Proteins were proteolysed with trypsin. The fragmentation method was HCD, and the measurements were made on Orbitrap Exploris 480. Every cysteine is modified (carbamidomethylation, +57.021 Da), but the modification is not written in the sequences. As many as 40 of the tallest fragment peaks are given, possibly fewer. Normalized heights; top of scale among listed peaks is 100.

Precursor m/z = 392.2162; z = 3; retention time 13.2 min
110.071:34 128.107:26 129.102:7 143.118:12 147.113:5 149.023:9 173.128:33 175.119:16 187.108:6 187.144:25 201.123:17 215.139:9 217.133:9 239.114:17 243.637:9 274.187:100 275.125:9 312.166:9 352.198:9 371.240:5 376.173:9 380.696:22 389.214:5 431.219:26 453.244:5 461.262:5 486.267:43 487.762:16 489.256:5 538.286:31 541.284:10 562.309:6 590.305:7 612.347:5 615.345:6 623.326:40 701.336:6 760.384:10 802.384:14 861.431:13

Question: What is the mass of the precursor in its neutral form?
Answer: 1173.627 Da, where the mass equals 3 times (m/z − 1.00728).

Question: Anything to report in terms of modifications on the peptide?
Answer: No, nothing to report.

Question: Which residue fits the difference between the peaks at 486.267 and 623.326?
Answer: A gap of 137.059 fits histidine (H), residue mass 137.059.

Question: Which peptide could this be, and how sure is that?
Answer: VTITHHPDVR
Certainty: high

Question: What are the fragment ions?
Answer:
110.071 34 immonium H
128.107 26 n/a
129.102 7 n/a
143.118 12 n/a
147.113 5 n/a
149.023 9 n/a
173.128 33 a2
175.119 16 y1
187.108 6 n/a
187.144 25 int. TI-CO
201.123 17 b2
215.139 9 int. TI
217.133 9 n/a
239.114 17 int. TH
243.637 9 y4^2
274.187 100 y2
275.125 9 int. HH
312.166 9 y5^2
352.198 9 int. ITH
371.240 5 n/a
376.173 9 int. THH
380.696 22 y6^2
389.214 5 y3
431.219 26 y7^2
453.244 5 int. TITH
461.262 5 n/a
486.267 43 y4
487.762 16 y8^2
489.256 5 int. ITHH
538.286 31 y9^2
541.284 10 n/a
562.309 6 n/a
590.305 7 n/a
612.347 5 n/a
615.345 6 n/a
623.326 40 y5
701.336 6 n/a
760.384 10 y6
802.384 14 n/a
861.431 13 y7

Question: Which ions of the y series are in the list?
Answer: y1, y2, y3, y4, y5, y6, y7, y8 and y9.

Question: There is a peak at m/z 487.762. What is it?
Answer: For m/z 487.762, the assignment is y8^2: the last 8 residues (ITHHPDVR), charge 2+.

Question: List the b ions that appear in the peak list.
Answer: b2.